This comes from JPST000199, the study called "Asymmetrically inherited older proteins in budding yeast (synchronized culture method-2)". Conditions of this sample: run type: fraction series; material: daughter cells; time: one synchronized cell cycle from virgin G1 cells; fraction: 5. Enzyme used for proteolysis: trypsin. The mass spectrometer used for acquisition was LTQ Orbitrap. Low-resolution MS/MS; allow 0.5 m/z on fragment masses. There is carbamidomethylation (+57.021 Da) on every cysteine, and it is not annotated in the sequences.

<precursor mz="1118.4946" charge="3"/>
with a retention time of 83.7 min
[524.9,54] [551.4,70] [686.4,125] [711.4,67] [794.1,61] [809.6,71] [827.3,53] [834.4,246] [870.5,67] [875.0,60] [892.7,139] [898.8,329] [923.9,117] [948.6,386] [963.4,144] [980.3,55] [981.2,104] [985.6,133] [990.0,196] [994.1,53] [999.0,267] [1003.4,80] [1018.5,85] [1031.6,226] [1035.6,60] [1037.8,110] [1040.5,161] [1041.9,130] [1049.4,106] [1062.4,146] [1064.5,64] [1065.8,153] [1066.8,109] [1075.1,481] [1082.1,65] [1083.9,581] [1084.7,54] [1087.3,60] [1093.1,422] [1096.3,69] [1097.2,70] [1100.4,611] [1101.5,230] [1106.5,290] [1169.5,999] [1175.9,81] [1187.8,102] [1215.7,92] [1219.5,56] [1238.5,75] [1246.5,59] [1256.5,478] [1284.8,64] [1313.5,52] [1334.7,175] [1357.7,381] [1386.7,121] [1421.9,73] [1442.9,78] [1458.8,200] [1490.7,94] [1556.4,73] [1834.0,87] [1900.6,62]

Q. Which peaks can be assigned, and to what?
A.
686.4 → y5
985.6 → y8
1169.5 → y10
1256.5 → y11
1357.7 → y12
1458.8 → y13
1834.0 → y16
1035.6 → y18²⁺
1386.7 → y24²⁺
1556.4 → y27²⁺
1284.8 → b11
711.4 → b12²⁺
834.4 → b14²⁺
948.6 → b16²⁺
999.0 → b17²⁺
1049.4 → b18²⁺
1093.1 → b19²⁺
990.0 → b17-H2O²⁺
1040.5 → b18-H2O²⁺
1219.5 → b22-H2O²⁺
1442.9 → b26-H2O²⁺
898.8 → b15²⁺ or y7

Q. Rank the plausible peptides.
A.
#1 NQSDHSNWDSIHVFEVTTSPSSPDSFNYR: 99%

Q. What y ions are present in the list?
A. y5, y8, y10, y11, y12, y13, y16, y18, y24 and y27.

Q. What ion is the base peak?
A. m/z 1169.5: y10, the last 10 residues (PSSPDSFNYR), charge 1+.

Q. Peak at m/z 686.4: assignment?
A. Assignment for m/z 686.4: y5, i.e. the last 5 residues (SFNYR), charge 1+.